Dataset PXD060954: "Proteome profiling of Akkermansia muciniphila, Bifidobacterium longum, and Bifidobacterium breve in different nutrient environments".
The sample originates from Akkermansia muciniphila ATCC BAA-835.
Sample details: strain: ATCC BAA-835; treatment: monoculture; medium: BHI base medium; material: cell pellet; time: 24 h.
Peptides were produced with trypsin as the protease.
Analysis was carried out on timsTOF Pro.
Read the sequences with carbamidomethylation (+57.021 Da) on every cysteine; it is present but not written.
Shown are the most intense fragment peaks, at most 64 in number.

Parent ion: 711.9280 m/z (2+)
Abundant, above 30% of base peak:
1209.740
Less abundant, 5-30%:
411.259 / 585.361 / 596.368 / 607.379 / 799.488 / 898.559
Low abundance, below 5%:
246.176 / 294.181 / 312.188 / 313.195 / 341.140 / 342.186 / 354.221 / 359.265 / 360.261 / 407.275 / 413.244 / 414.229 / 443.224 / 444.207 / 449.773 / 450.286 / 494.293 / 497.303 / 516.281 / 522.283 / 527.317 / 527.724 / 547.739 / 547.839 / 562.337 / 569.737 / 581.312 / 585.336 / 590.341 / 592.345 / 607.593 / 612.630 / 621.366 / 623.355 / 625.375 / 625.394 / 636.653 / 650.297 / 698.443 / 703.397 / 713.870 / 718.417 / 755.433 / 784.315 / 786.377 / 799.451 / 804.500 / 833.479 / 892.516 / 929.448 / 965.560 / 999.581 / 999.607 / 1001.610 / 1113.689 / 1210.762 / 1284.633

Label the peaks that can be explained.
y3+ +LVK	359.265
y5+ +PE	585.361
y6+ +L	698.443
y7+ +T	799.488
y8+ +V	898.559
y9+ +T	999.607
y11+ +PL	1209.740
y10-H2O++	547.839
y11-H2O++	596.368
int. VPLT	411.259
int. PLTVTL	625.394

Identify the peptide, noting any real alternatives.
NVPLTVTLPELVK
Estimated confidence: confident

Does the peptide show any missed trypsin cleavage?
None.

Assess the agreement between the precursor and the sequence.
A theoretical m/z of 711.9320 puts the error at -5.6 ppm.

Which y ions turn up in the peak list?
y3, y5, y6, y7, y8, y9 and y11.